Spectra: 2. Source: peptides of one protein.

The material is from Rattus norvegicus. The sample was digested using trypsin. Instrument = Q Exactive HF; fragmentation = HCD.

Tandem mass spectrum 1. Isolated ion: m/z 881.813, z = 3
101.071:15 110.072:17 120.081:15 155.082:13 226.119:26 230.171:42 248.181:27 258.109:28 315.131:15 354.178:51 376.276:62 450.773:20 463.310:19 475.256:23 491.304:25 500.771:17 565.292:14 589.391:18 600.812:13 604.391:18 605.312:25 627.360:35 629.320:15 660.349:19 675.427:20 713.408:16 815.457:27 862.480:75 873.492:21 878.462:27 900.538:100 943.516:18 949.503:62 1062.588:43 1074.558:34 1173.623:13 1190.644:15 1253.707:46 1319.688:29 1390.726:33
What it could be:
1) (tmt)-LFVC(cam)EALQEAPGAQPQAIDK(tmt) | confident, 99%
Fragment matches:
101.071 15 immonium Q
110.072 17 ?
120.081 15 immonium F
155.082 13 int(PG)
226.119 26 int(QP)
230.171 42 tag ion
248.181 27 ?
258.109 28 int(QE)
315.131 15 ?
354.178 51 int(QPQ)
376.276 62 y1
450.773 20 y6 2+
463.310 19 ?
475.256 23 ?
491.304 25 y2
500.771 17 ?
565.292 14 ?
589.391 18 b3
600.812 13 ?
604.391 18 y3
605.312 25 ?
627.360 35 y10 2+
629.320 15 ?
660.349 19 ?
675.427 20 y4
713.408 16 ?
815.457 27 ?
862.480 75 ?
873.492 21 ?
878.462 27 b5
900.538 100 y6
943.516 18 ?
949.503 62 b6
1062.588 43 b7
1074.558 34 ?
1173.623 13 b8-NH3
1190.644 15 b8
1253.707 46 y10
1319.688 29 b9
1390.726 33 b10

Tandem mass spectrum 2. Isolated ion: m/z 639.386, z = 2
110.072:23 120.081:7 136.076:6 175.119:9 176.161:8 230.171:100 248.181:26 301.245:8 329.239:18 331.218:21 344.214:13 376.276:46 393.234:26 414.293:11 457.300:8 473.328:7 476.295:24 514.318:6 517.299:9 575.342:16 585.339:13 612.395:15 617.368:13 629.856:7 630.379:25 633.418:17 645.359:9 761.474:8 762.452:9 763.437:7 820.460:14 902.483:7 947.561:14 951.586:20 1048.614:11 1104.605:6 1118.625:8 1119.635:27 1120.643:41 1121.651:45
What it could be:
1) (tmt)-TWQGTVK(tmt) | confident, 98%
Fragment matches:
110.072 23 ?
120.081 7 ?
136.076 6 ?
175.119 9 ?
176.161 8 ?
230.171 100 tag ion
248.181 26 ?
301.245 8 ?
329.239 18 ?
331.218 21 b1
344.214 13 ?
376.276 46 y1
393.234 26 ?
414.293 11 ?
457.300 8 ?
473.328 7 ?
476.295 24 ?
514.318 6 ?
517.299 9 b2
575.342 16 ?
585.339 13 ?
612.395 15 ?
617.368 13 a3
629.856 7 ?
630.379 25 prec-H2O 2+
633.418 17 y4
645.359 9 b3
761.474 8 y5
762.452 9 ?
763.437 7 ?
820.460 14 ?
902.483 7 ?
947.561 14 y6
951.586 20 ?
1048.614 11 ?
1104.605 6 ?
1118.625 8 ?
1119.635 27 ?
1120.643 41 ?
1121.651 45 ?

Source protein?
Intraflagellar transport protein 140 homolog (Ift140, F1LY69).

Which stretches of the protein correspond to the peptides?
TWQGTVK (506-512), LFVCEALQEAPGAQPQAIDK (660-679).

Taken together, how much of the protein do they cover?
A total of 27 of 1463 residues (2%).